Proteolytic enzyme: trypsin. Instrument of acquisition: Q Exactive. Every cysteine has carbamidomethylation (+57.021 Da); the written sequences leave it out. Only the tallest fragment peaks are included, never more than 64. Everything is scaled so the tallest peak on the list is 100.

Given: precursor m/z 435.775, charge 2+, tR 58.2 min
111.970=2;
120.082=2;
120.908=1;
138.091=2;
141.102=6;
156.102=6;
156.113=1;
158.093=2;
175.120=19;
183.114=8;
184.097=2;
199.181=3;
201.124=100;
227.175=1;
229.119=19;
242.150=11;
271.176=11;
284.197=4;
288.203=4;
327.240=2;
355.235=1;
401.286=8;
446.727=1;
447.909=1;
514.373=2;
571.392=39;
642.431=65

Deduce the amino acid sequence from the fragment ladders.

The precursor at m/z 435.775 with charge 2+ has a neutral mass of 869.535 Da.

y ions, from the C-terminus, starting at water plus a proton (19.018):
y1 175.120: +156.102 = R
y2 288.203: +113.083 = L/I
y3 401.286: +113.083 = L/I
y4 514.373: +113.087 = L/I
y5 571.392: +57.019 = G
y6 642.431: +71.039 = A
How far from the last y ion to MH+? 228.11 = a gap, perhaps D + L/I, or E + V, or M + P

What the steps support is <228.11>AGLLLR; they leave the rest open. Mass does not tell L from I, so L stands for either.

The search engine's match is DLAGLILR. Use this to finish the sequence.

Gap 228.11 -> DL (228.111)
Whole peptide: calculated 869.533 Da, measured 869.535.

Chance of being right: 99%
Fragment assignments: a2 201.124; y6 642.431; y5 571.392; y1 175.120; b2 229.119; int(LAG) 242.150; y2-NH3 271.176; y3 401.286; y2 288.203; int(GLI) 284.197; int(LI-CO) 199.181; y4 514.373; y1-NH3 158.093; int(LI) 227.175; int(LAGL) 355.235